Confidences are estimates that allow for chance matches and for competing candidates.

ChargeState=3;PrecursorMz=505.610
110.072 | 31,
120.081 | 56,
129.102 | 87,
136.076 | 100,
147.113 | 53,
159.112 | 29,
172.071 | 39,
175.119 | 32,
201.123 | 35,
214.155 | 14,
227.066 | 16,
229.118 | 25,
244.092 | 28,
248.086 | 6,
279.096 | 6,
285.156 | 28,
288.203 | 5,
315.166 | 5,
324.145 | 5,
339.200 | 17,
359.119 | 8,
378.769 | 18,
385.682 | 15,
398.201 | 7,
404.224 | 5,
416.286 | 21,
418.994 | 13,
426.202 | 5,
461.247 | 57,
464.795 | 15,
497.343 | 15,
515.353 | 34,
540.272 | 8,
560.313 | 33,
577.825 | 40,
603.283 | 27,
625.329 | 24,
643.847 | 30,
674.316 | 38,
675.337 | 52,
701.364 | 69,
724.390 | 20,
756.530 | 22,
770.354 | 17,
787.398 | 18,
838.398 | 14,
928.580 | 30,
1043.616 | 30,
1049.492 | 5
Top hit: IDDQDGDIKVGLVK
Estimated confidence: near certain
Runners-up: nothing close
PTMs: none | Molecular formula: C65H111N17O24 | Calculated monoisotopic mass: 1513.7988 Da | Share of listed intensity explained: 40% | Cleavages seen: 8 of 13 | From protein: Probable 26S proteasome regulatory subunit rpn-6.1 (rpn-6.1, Q20938) | Position in protein: 113-126 | Organism: Caenorhabditis elegans | Measured neutral mass: 1513.808 Da | Residues whose order the peaks leave open: D3-Q4, G6-D7, I8-K9, G11-V13
Fragment annotation: 129.10 y1-H2O, 147.11 y1, 201.12 a2, 229.12 b2, 359.12 internal-DDQ, 378.77 y7^2+, 416.29 y4, 464.80 y9^2+, 515.35 y5, 577.83 y11-NH3^2+, 643.85 y12^2+, 701.36 y13^2+, 756.53 y7, 928.58 y9, 1043.62 y10
Likely co-fragmented peptide: QYC[Carbamidomethyl]NIYDVGTQR [z=3] - 175.12 y1, 404.22 y3, 461.25 y4, 560.31 y5, 675.34 y6, 838.40 y7

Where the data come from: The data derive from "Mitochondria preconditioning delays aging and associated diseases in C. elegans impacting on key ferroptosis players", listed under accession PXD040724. In terms of species, the sample is from Caenorhabditis elegans. Enzyme used for proteolysis: trypsin. Which instrument? Q Exactive.